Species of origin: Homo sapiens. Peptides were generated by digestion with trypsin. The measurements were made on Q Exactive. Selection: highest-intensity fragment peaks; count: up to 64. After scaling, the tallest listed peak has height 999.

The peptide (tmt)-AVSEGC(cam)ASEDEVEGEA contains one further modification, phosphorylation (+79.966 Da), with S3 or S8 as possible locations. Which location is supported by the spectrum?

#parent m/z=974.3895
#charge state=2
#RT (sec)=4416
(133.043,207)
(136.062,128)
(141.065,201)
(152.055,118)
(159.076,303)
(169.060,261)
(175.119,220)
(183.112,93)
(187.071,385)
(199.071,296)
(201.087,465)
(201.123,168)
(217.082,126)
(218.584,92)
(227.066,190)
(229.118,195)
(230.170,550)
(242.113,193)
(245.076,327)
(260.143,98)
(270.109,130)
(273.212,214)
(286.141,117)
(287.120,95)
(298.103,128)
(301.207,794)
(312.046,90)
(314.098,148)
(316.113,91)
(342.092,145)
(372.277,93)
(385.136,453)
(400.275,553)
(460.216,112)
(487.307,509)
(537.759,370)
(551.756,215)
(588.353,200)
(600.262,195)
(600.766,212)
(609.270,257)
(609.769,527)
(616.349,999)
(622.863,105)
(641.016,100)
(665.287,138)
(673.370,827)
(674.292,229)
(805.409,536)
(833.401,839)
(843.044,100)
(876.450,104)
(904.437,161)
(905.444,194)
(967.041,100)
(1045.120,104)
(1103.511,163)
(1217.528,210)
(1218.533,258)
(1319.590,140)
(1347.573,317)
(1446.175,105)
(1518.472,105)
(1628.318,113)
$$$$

Site = S8; peptide = (tmt)-AVSEGC(cam)AS(ph)EDEVEGEA. The assignment to S8 agrees with b(4) at 616.349, b(5) at 673.370 and b(6) at 833.401, while the assignment to S3 does not.

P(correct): 0.99
Peak labels:
mz,ion
133.043,C(cam) immonium
201.087,y(2)-H2O
230.170,tag ion
273.212,a(1)
286.141,int VEG
298.103,int EGE-H2O
301.207,b(1)
316.113,int EGE
372.277,a(2)
400.275,b(2)
487.307,b(3)
588.353,a(4)
616.349,b(4)
673.370,b(5)
805.409,a(6)
833.401,b(6)
904.437,b(7)
1217.528,b(10)-H3PO4
1218.533,b(10)-H3PO4+i